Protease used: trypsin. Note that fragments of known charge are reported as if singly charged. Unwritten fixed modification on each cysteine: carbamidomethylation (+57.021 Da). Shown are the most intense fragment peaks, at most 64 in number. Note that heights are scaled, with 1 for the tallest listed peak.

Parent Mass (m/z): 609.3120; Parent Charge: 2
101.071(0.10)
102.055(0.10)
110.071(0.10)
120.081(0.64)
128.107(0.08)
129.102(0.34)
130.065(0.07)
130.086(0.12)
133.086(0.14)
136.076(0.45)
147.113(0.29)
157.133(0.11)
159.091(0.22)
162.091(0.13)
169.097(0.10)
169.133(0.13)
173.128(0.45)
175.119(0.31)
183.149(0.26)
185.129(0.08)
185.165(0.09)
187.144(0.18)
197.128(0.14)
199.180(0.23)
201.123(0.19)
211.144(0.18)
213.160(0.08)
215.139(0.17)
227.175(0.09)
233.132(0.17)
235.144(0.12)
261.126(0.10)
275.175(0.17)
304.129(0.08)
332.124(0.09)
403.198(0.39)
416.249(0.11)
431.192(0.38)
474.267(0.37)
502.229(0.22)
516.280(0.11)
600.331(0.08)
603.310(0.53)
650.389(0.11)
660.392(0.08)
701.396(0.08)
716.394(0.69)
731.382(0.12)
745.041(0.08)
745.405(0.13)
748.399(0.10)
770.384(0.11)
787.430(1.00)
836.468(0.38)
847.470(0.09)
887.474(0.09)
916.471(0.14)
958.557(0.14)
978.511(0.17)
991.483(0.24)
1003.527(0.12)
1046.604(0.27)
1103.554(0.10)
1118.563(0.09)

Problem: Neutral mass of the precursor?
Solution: M = (m/z − 1.00728) × 2 = 1216.609 Da.

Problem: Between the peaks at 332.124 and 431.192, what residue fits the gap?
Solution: Measured gap 99.068 versus residue mass 99.068: a match to valine (V).

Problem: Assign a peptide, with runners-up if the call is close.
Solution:
  [Gln->pyro-Glu]-QGYVALEGLER | high

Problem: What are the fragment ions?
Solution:
- y1, 175.119
- y4, 474.267
- y5, 603.310
- y6, 716.394
- y7, 787.430
- b3, 332.124
- b4, 431.192
- b5, 502.229
- y9-H2O(2+), 516.280
- a3, 304.129
- a4, 403.198
- imm. Q, 101.071
- imm. E, 102.055
- imm. Y, 136.076